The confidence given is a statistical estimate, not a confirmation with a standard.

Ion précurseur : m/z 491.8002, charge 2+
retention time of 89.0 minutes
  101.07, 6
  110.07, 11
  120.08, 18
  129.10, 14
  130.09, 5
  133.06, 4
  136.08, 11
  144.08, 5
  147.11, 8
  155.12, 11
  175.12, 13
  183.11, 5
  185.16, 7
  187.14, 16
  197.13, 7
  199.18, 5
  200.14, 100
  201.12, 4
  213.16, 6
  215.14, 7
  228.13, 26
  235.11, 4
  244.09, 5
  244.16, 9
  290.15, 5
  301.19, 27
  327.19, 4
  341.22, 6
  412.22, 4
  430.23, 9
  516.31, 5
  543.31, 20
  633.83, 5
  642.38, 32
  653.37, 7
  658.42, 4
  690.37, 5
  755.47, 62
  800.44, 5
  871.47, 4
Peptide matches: {"[Carbamidomethyl]-GLLVLEGPK": "70%"}
Observed mass: 981.586 Da
Marked peaks: 147.11 y1 +K; 244.16 y2 +P; 301.19 y3 +G; 430.23 y4 +E; 543.31 y5 +L; 642.38 y6 +V; 755.47 y7 +L; 228.13 b2 +[Carbamidomethyl]-GL; 341.22 b3 +L; 129.10 y1-H2O; 130.09 y1-NH3; 412.22 y4-H2O; 200.14 a2; 185.16 int. LV-CO; 213.16 int. LV

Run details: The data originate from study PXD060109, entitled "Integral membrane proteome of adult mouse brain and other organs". The origin of the sample is Mus musculus. Conditions of this sample: genotype: wild type; material: lung; extract: integral membrane fraction (carbonate-extracted); time: adult. The proteins underwent trypsin digestion.